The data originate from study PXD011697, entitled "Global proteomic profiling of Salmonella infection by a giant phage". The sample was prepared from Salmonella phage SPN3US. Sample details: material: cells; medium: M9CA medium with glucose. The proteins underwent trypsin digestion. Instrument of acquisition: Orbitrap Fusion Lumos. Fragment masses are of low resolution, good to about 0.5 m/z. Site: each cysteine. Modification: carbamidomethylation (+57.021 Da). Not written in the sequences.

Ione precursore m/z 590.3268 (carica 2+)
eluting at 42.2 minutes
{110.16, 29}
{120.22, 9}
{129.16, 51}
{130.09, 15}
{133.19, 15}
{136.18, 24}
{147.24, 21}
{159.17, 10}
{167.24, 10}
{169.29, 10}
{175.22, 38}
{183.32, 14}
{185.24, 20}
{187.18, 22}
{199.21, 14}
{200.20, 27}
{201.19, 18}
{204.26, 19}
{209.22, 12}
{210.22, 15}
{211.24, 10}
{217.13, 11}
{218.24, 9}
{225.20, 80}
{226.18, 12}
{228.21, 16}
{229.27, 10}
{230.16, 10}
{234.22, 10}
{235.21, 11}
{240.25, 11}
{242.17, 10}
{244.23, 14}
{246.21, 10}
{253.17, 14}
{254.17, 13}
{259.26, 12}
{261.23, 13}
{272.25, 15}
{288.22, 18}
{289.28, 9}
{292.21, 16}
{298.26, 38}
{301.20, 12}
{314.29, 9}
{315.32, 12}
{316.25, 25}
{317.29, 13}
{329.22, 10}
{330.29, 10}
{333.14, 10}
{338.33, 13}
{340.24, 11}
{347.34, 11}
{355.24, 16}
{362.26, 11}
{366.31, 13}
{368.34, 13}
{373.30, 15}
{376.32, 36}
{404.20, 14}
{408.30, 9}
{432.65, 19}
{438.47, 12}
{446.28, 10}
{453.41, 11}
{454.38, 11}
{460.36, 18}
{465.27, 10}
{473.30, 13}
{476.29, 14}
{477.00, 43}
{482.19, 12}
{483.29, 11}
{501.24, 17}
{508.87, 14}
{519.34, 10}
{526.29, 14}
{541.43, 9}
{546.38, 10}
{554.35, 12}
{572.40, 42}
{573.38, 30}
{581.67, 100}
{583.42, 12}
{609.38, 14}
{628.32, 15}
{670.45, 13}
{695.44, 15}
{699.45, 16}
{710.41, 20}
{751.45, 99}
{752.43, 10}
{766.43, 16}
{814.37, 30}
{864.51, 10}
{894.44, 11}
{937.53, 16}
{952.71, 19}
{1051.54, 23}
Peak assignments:
* 175.22 = y1
* 246.21 = y2
* 347.34 = y3
* 446.28 = y4
* 583.42 = y5
* 751.45 = y7
* 376.32 = y7++
* 864.51 = y8
* 217.13 = b2
* 316.25 = b3
* 526.29 = b5
* 228.21 = y2-H2O
* 199.21 = b2-H2O
* 298.26 = b3-H2O
* 288.22 = a3
* 581.67 = prec-H2O++
* 110.16 = imm. H
* 752.43 = y7 isotope
Possible sequences:
* ESVLPAHVTAR (confident)
Theoretical neutral mass: 1178.6408 Da; Cleavages seen: 9 of 10; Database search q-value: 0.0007; Precursor neutral mass: 1178.639 Da